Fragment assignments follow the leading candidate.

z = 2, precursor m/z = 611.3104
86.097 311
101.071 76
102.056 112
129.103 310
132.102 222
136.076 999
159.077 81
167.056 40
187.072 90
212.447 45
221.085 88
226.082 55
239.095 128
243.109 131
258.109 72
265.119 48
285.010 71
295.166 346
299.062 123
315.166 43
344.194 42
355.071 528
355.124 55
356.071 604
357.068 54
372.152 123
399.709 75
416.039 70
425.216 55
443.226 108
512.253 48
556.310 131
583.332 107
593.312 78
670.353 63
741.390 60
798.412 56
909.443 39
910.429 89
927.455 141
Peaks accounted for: 86.097 imm(L/I) | 101.071 imm(Q) | 102.056 imm(E) | 132.102 y_1 | 136.076 imm(Y) | 159.077 a_2 | 187.072 b_2 | 243.109 internal NQ | 258.109 internal QE | 295.166 y_2 | 315.166 b_3 | 372.152 internal NQE | 399.709 b_7(2+) | 425.216 b_4-H2O | 443.226 b_4 | 556.310 b_5 | 670.353 b_6 | 798.412 b_7 | 909.443 b_8-H2O | 910.429 b_8-NH3 | 927.455 b_8
Rank 1: GEKQINQEYL (99%)
Modified residues: none
Molecular formula: C53H84N14O19
Cleavages seen: 8 of 9
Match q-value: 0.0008
From protein: EKC/KEOPS complex subunit TPRKB (TPRKB, Q9Y3C4)
Location: 113-122
Organism: Homo sapiens
Neutral mass: 1220.606 Da

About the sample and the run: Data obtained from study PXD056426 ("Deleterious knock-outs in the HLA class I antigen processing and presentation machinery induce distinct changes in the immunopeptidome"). The origin of the sample is Homo sapiens. Sample conditions: strain: HAP1; material: cultured cells; extract: HLA class I immunopeptides (W6/32 immunoprecipitation). Protease treatment was omitted before the peptides were measured. Acquisition: HCD on Q Exactive HF.